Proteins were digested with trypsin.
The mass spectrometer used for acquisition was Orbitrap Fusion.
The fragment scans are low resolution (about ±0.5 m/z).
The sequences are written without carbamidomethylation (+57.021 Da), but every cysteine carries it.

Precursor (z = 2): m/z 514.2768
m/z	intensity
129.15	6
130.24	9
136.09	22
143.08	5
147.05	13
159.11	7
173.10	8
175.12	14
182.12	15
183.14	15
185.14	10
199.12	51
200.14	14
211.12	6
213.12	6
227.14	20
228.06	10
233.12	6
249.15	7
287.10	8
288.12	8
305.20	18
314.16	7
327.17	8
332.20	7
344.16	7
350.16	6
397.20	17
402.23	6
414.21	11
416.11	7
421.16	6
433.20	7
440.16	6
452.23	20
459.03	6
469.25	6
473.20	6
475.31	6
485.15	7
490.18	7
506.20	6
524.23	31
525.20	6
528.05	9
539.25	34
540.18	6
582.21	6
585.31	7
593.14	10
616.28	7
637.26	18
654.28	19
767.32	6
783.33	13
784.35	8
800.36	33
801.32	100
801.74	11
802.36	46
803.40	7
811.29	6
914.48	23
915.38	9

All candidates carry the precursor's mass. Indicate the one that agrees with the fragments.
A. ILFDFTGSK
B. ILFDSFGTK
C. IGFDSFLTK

B = ILFDSFGTK. Compare the matched b and y ions: 7 for A, 9 for B and 3 for C.

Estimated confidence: 0.99
Fragment assignments: y1-H2O 129.15 | y1 147.05 | a2 199.12 | b2 227.14 | y3-H2O 287.10 | y3-NH3 288.12 | y3 305.20 | y4 452.23 | y5 539.25 | y5 13C 540.18 | y6-NH3 637.26 | y6 654.28 | y7-H2O 783.33 | y7 801.32 | y8 914.48 | y8 13C 915.38